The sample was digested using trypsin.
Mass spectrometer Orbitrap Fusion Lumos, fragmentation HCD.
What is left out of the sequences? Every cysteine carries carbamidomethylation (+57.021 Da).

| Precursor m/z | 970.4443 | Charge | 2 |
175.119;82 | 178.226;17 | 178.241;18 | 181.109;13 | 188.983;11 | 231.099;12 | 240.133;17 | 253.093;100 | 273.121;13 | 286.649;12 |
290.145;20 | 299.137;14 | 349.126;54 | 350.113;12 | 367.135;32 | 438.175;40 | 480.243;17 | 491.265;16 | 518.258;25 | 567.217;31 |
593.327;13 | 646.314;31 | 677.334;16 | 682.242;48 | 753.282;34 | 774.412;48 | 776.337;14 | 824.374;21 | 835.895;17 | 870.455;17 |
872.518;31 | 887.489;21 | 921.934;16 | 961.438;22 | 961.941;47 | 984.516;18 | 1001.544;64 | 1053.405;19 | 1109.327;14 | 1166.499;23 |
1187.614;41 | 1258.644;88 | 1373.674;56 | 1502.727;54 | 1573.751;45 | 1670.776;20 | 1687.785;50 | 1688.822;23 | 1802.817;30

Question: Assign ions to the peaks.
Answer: y1+ 175.119, y2+ 290.145, y4+ 518.258, y5+ 646.314, y6+ 774.412, y7+ 887.489, y8+ 1001.544, y9+ 1187.614, y10+ 1258.644, y11+ 1373.674, y12+ 1502.727, y13+ 1573.751, y14+ 1687.785, y15+ 1802.817, b2+ 253.093, b3+ 367.135, b4+ 438.175, b5+ 567.217, b6+ 682.242, b7+ 753.282, b9+ 1053.405, b10+ 1166.499, b13++ 776.337, y2-NH3+ 273.121, y7-NH3+ 870.455, y8-NH3+ 984.516, y14-NH3+ 1670.776, y14-NH3++ 835.895, b3-H2O+ 349.126, b3-NH3+ 350.113, prec-H2O++ 961.438, prec-NH3++ 961.941

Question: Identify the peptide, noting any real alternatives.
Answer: HDNAEDAWNLKQEVDR
Estimated probability: 90%

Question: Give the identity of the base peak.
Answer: At m/z 253.093 the ion is b2+, which denotes the first 2 residues (HD), charge 1+.

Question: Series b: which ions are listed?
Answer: b2, b3, b4, b5, b6, b7, b9, b10 and b13.